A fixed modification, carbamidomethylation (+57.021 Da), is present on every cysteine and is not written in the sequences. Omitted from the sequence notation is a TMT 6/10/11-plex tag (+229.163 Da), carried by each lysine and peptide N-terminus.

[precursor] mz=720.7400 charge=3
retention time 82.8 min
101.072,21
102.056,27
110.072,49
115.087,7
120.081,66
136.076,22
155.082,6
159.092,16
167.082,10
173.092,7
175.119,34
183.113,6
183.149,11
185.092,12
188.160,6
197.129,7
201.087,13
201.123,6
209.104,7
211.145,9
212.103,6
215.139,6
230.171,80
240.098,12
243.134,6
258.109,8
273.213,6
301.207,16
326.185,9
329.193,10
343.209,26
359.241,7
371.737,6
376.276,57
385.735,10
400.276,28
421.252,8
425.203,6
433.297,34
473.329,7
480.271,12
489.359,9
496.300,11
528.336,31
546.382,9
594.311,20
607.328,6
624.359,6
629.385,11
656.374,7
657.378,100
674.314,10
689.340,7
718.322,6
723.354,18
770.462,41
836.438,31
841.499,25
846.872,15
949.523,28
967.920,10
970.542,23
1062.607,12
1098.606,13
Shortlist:
1. AVQEIAEQLLLENHPAR | firm
Chemical formula: C92[13C]4H159N26[15N]O29 | Precursor error: +3.7 ppm | Explained intensity: 62% | Bonds covered: 15 of 16 | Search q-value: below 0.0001 | Protein: Dystonin (Dst, Q91ZU6) | Residues: 757-773 | Organism: Mus musculus | Observed mass: 2159.198 Da | Order not fixed by the main ion series: P15-A16
Peak annotations: [(101.072, "immonium Q"), (102.056, "immonium E"), (110.072, "immonium H"), (173.092, "internal AE-CO"), (175.119, "y1"), (201.087, "internal AE"), (215.139, "internal EI-CO"), (230.171, "intact tag"), (240.098, "internal QE-H2O"), (243.134, "internal EI"), (258.109, "internal QE"), (273.213, "a1"), (301.207, "b1"), (326.185, "y3-NH3"), (343.209, "y3"), (400.276, "b2"), (480.271, "y4"), (528.336, "b3"), (594.311, "y5"), (629.385, "a4"), (657.378, "b4"), (723.354, "y6"), (770.462, "b5"), (836.438, "y7"), (841.499, "b6"), (949.523, "y8"), (970.542, "b7"), (1062.607, "y9"), (1098.606, "b8")]

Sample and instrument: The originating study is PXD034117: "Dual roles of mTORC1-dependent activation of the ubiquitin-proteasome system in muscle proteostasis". In terms of species, the sample is from Mus musculus. Conditions of this sample: material: skeletal muscle. Protease: trypsin. Tandem mass spectra were obtained on Q Exactive HF.